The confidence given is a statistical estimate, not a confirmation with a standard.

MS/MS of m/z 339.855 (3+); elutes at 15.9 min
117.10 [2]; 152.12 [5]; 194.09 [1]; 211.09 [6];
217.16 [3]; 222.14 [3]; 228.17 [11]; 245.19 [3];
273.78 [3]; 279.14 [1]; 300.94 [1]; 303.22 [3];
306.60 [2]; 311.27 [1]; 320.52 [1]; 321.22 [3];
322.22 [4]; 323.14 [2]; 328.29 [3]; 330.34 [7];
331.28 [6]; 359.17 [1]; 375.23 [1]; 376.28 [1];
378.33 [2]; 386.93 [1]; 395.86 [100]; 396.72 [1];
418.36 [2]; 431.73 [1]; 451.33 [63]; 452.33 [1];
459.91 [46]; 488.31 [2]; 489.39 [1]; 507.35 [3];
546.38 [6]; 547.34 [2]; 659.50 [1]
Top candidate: VQMIGADRK (confident)
Chemical formula: C42H76N14O13S | Theoretical neutral mass: 1016.5437 Da | Cleavages seen: 7 of 8 | Precursor neutral mass: 1016.543 Da | Stretches of unproven order: R8-K9
Ions assigned: y2^2+ (152.12), b2-17 (211.09), b2 (228.17), y4^2+ (245.19), y5^2+ (273.78), y2 (303.22), y6^2+ (330.34), y7^2+ (395.86), y3 (418.36), y8^2+ (459.91), y5 (546.38), y5 isotope (547.34)

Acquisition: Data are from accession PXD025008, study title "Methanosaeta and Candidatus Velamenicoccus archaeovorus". The peptides come from proteins digested with trypsin. The peptide ions were fragmented by CID; the mass spectrometer was LTQ Orbitrap Velos. MS2 resolution: low (0.5 m/z tolerance).